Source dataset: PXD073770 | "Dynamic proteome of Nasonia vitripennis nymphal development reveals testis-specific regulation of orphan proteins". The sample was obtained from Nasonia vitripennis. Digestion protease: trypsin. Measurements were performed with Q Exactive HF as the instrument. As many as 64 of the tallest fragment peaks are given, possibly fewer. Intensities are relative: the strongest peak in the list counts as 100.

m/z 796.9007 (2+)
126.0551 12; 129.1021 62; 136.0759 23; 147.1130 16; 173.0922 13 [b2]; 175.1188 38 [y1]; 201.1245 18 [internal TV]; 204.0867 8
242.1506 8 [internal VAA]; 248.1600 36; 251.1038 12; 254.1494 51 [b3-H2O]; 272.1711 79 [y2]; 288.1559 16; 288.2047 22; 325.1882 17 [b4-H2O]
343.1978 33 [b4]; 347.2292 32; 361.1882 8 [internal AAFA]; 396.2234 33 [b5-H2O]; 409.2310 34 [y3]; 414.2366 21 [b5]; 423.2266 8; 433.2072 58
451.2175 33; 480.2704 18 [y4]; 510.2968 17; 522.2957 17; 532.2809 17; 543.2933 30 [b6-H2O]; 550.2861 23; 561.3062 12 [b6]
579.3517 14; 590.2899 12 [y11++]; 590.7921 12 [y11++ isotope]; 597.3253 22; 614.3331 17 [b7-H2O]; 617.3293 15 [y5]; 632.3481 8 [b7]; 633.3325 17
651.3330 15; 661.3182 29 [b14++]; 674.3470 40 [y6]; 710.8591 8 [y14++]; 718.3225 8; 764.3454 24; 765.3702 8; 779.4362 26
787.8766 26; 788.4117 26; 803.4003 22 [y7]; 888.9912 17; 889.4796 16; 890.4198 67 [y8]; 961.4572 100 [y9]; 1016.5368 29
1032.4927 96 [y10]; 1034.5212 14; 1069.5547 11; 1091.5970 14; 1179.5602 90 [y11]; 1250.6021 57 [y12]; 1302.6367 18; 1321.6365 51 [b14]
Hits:
* ATVAAFAASEGHAHPR (99%)
Modifications: none; Chemical formula: C69H105N23O21; Monoisotopic mass: 1591.7855 Da; Precursor mass error: +0.8 ppm; Backbone bonds with an ion: 13 of 15; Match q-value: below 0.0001; Precursor neutral mass: 1591.787 Da; Residues whose order the peaks leave open: A1-T2, V3-A4